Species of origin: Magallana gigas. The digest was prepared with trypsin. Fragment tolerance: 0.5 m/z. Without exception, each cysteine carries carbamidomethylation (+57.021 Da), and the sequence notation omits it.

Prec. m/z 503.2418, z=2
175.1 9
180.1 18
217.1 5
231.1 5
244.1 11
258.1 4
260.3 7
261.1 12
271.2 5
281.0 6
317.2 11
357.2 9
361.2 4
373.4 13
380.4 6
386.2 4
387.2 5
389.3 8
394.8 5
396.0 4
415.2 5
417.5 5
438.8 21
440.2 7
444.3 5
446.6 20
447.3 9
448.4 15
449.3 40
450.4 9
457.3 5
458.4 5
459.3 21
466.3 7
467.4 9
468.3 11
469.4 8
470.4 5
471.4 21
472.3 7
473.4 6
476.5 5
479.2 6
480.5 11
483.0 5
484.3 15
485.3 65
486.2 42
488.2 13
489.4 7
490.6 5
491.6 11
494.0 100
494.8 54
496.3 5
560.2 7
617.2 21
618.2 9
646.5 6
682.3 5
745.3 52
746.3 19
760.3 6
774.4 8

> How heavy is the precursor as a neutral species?
1004.469 Da, obtained as 2 × (m/z − 1.00728).

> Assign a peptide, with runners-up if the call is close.
IM[Oxidation]QGGGEAAR - 99%

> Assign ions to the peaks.
y1 = 175.1 | b2 = 261.1 | y3 = 317.2 | a3 = 361.2 | y8 2+ = 373.4 | b3 = 389.3 | b5-H2O = 485.3 | parent-H2O 2+ = 494.0 | y7 = 617.2 | y7 isotope = 618.2 | y8 = 745.3 | y8 isotope = 746.3 | b8 = 760.3